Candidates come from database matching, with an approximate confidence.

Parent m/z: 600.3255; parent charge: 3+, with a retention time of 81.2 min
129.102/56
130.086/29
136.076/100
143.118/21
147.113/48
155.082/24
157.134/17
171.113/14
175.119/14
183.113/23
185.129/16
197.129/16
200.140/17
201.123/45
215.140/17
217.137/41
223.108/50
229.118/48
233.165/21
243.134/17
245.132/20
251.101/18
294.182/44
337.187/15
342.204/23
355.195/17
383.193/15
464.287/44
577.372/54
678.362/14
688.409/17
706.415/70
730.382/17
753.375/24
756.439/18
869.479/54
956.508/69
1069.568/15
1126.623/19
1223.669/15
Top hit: FDLLSPGISYELGLFK (near certain)
Modifications: none | Monoisotopic mass: 1797.9553 Da | Precursor error: -0.3 ppm | Intensity explained: 78% | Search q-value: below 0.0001 | Measured neutral mass: 1797.955 Da | Residues the ladder does not order: F1-S5, G13-L14
Assignments: 147.113 -> y1, 294.182 -> y2, 464.287 -> y4, 577.372 -> y5, 706.415 -> y6, 869.479 -> y7, 956.508 -> y8, 1126.623 -> y10, 1223.669 -> y11, 730.382 -> b7, 129.102 -> y1-H2O, 130.086 -> y1-NH3, 688.409 -> y6-H2O, 143.118 -> internal-GI-CO, 155.082 -> internal-PG, 171.113 -> internal-GI, 183.113 -> internal-LS-H2O, 201.123 -> internal-LS, 215.140 -> internal-EL-CO, 223.108 -> internal-SY-CO, 229.118 -> internal-DL, 243.134 -> internal-EL, 251.101 -> internal-SY, 342.204 -> internal-DLL, 355.195 -> internal-LSPG, 136.076 -> Imm-Y

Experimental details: Species: Maribacter sp. MAR_2009_72. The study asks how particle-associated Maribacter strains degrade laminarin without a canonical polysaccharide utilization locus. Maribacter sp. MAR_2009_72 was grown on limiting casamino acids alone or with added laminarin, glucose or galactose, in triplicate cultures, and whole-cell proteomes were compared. The sample: strain: MAR_2009_72 (DSM 29384); material: cells; medium: HaHa_100V with 0.3 g/L casamino acids; treatment: galactose; dose: 2 g/L; time: harvest at OD600 0.25. The digestion used trypsin. Which instrument and fragmentation? Q Exactive HF and HCD.